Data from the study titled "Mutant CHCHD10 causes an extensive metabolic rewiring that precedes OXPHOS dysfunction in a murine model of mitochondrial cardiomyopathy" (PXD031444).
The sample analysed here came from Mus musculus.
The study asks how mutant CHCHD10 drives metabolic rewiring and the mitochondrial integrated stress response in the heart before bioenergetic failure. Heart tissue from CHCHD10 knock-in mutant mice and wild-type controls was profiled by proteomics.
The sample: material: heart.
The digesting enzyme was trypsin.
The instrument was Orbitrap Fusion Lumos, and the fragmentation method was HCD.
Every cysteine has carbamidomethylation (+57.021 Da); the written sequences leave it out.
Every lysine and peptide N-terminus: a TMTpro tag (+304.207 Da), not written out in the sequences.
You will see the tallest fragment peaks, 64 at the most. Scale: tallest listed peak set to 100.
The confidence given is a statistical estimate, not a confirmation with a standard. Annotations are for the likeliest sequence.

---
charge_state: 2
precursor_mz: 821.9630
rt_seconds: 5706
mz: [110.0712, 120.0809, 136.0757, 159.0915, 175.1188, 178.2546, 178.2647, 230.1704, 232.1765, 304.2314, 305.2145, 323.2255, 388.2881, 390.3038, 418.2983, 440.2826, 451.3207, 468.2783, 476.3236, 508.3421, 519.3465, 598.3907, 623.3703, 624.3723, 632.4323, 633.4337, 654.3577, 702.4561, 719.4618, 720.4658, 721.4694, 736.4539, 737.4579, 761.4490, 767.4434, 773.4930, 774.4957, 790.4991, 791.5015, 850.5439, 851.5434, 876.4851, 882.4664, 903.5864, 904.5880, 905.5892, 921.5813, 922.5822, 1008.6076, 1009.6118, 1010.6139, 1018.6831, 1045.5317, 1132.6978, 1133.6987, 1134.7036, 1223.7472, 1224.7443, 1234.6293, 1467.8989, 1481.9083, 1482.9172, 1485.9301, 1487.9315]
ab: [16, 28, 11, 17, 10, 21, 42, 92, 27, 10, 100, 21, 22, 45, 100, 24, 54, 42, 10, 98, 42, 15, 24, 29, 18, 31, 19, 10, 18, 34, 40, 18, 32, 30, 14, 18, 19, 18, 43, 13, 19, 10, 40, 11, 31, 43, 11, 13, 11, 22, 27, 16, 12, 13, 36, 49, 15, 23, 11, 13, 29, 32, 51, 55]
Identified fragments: y1 = 451.3207 | y2 = 598.3907 | y3 = 761.4490 | y4 = 876.4851 | b1 = 468.2783 | b2 = 654.3577 | b3 = 767.4434 | b4 = 882.4664 | b5 = 1045.5317 | a1 = 440.2826 | Imm-F = 120.0809 | Imm-Y = 136.0757 | Imm-W = 159.0915 | intact tag = 305.2145
ID: YWLDYFK [99%]
Mass error: +3.8 ppm
Cleavages seen: 6 of 6
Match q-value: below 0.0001